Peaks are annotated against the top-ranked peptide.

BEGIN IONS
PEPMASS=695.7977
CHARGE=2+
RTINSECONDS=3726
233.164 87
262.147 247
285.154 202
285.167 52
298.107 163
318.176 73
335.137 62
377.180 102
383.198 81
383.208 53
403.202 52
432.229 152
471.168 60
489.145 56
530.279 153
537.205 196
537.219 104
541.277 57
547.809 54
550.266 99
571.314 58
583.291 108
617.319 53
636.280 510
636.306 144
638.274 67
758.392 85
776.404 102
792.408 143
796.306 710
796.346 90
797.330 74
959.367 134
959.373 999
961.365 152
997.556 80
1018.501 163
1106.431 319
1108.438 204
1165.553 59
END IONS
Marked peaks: y2 +SR (262.147) | y3 +D (377.180) | y4 +C(cam) (537.205) | y5 +V (636.280) | y6 +C(cam) (796.306) | y7 +Y (959.373) | y8 +F (1106.431) | b3 +NGL (285.154) | b4 +F (432.229) | int(FYC(cam)) (471.168)
Interpretation: NGLFYC(cam)VC(cam)DSR, probability 99%
Chemical formula: C58H87N17O19S2
Monoisotopic mass: 1389.5806 Da
Precursor error: +0.2 ppm
Intensity explained: 55%
Bond coverage: 7 of 10
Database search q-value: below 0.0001
Taxon: Schizosaccharomyces pombe
Measured neutral mass: 1389.581 Da
Stretches of unproven order: N1-L3, S10-R11

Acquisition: Sample organism: Schizosaccharomyces pombe 927. Sample details: material: mitochondria; extract: anti-cMyc immunoprecipitate. For digestion, trypsin was used. Spectra were acquired on timsTOF Pro.